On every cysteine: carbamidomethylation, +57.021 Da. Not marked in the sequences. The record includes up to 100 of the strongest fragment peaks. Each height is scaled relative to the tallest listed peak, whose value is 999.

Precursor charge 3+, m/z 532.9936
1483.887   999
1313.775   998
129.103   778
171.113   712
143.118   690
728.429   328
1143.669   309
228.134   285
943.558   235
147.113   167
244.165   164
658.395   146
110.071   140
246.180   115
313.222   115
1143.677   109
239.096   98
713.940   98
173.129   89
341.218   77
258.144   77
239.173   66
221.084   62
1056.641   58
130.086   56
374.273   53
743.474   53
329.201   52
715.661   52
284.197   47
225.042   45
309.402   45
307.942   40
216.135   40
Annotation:
y1-H2O	129.103
y1-NH3	130.086
a2	143.118
y1	147.113
b2	171.113
internal SK	216.135
internal GLG	228.134
y2	246.180
internal EK	258.144
b3	284.197
a4	313.222
y6^2	329.201
b4	341.218
y3	374.273
y14^2	713.940
y7	728.429
y9	943.558
y10	1056.641
y11	1143.677
y13	1313.775
y15	1483.887
Peptide: IGLGLSLSKAPGEKVK
Chance of being right: 99%
Modifications: none
Elemental formula: C72H129N19O21
Monoisotopic mass: 1595.9610 Da
Precursor mass error: -1.3 ppm
Backbone bonds with an ion: 12 of 15
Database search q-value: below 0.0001
From protein: Putative CPISPR-associated protein (NVIE_017360, A0A060HKK0)
Position in protein: 509-524
Residues the ladder does not order: S8-K9, P11-E13

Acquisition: Organism of origin: Nitrososphaera viennensis EN76. Sample details: strain: EN76; material: cells; treatment: copper limitation (TETA chelator); time: 13 days; extract: TRIzol protein extract. The sample was digested using trypsin. Instrument: Q Exactive Plus. Peaks come from MaxQuant's processed lists, in which most multiply charged fragments are given as 1+.